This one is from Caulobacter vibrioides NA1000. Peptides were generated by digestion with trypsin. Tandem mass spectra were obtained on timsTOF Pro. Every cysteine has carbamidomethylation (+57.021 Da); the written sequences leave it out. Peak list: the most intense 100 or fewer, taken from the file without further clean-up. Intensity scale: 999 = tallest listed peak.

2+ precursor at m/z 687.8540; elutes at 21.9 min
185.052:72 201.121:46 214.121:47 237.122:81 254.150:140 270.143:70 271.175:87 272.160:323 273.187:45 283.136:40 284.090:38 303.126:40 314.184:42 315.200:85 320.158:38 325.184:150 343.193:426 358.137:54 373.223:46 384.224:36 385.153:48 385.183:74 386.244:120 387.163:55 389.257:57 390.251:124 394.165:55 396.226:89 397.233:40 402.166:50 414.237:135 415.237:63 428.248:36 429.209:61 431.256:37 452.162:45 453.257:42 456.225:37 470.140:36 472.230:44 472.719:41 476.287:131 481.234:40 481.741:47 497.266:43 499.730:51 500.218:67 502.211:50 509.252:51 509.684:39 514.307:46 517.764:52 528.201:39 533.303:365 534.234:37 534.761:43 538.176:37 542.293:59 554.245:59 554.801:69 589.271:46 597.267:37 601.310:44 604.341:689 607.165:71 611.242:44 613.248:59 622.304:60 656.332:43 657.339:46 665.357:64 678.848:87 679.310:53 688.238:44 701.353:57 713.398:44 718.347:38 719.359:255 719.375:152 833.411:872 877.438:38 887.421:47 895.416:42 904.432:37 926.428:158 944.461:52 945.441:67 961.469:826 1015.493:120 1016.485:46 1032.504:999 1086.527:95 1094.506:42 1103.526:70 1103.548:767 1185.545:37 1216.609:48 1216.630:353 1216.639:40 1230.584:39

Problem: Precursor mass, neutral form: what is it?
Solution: Neutral mass: 1373.693 Da; formula: (m/z − 1.00728) × 2.

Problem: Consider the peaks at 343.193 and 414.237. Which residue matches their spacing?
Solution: That is a gap of 71.044, so it matches alanine (A) (residue mass 71.037).

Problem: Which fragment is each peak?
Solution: y3 = 389.257, y4 = 476.287, y5 = 533.303, y6 = 604.341, y7 = 719.375, y8 = 833.411, y9 = 961.469, y9^2 = 481.234, y10 = 1032.504, y11 = 1103.548, y12 = 1216.630, b3 = 272.160, b4 = 343.193, b5 = 414.237, b6 = 542.293, b7 = 656.332, y2-NH3 = 271.175, y7-H2O = 701.353, y9-NH3 = 944.461, y9-H2O^2 = 472.230, y9-NH3^2 = 472.719, y10-NH3 = 1015.493, y11-NH3 = 1086.527, b3-H2O = 254.150, b4-H2O = 325.184, b5-H2O = 396.226, a4 = 315.200, p-H2O^2 = 678.848, int(SI) = 201.121, int(QND) = 358.137, int(IAAQ) = 384.224, int(AAQN) = 385.183, b5-H2O 13C = 397.233, b5 13C = 415.237

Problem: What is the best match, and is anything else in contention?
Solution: ASIAAQNDAGSTLR
Conf.: very strong, 99%

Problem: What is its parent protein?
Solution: Type I protein secretion ATP-binding protein RsaD (rsaD, A0A0H3C5F7), residues 188 to 201.

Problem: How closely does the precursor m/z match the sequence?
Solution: Using the theoretical m/z of 687.8522, one obtains an error of +2.6 ppm.

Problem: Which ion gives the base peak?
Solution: What appears at m/z 1032.504 is y10, namely the last 10 residues (AQNDAGSTLR), charge 1+.